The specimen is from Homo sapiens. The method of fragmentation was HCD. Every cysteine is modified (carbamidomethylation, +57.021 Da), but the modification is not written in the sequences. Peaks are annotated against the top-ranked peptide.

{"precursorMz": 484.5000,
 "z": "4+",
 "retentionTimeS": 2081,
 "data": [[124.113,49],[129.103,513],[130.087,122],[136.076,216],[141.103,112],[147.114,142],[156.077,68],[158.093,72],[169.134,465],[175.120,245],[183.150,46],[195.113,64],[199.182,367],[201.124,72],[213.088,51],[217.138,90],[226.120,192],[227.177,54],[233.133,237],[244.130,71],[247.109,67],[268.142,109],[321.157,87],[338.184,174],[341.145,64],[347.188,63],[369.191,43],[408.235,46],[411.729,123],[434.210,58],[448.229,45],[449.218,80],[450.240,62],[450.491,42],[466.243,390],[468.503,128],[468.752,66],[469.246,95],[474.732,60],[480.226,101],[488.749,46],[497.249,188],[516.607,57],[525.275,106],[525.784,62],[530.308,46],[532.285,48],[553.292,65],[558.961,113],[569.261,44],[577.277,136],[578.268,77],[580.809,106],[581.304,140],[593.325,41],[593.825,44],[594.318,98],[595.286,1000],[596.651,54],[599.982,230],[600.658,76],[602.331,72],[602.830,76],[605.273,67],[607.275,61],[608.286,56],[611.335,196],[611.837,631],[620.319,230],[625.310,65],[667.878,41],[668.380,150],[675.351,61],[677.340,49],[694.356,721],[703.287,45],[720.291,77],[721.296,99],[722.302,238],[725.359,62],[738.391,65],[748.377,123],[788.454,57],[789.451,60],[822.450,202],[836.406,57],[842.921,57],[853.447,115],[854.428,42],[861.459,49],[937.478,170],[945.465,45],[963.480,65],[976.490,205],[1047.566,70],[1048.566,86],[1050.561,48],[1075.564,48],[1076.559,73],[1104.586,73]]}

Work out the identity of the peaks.
136.076: imm. Y, 158.093: y(1)-NH3+, 175.120: y(1)+, 233.133: a(2)+, 321.157: y(2)-NH3+, 338.184: y(2)+, 341.145: int. PDQ, 369.191: int. RPD, 411.729: y(6)++, 434.210: b(7)-H2O++, 448.229: y(3)-H2O+, 449.218: y(3)-NH3+, 466.243: y(3)+, 468.503: p-CH4SO++++, 468.752: p-CH4SO++++ 13C, 469.246: y(7)++, 497.249: int. QRPD, 525.784: y(8)++, 558.961: y(13)+++, 569.261: int. PDQLD, 577.277: y(4)-H2O+, 580.809: y(9)-H2O++, 581.304: y(9)-NH3++, 595.286: y(4)+, 596.651: y(14)+++, 625.310: b(5)-NH3+, 694.356: y(5)+, 822.450: y(6)+, 937.478: y(7)+, 1050.561: y(8)+

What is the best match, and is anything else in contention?
M[Oxidation]LQRPDQLDKVEQYR
Match confidence: 99%

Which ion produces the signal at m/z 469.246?
The m/z 469.246 peak is y(7)++, meaning the last 7 residues (DKVEQYR), charge 2+.

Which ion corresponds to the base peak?
The peak at m/z 595.286 is y(4)+: the last 4 residues (EQYR), charge 1+.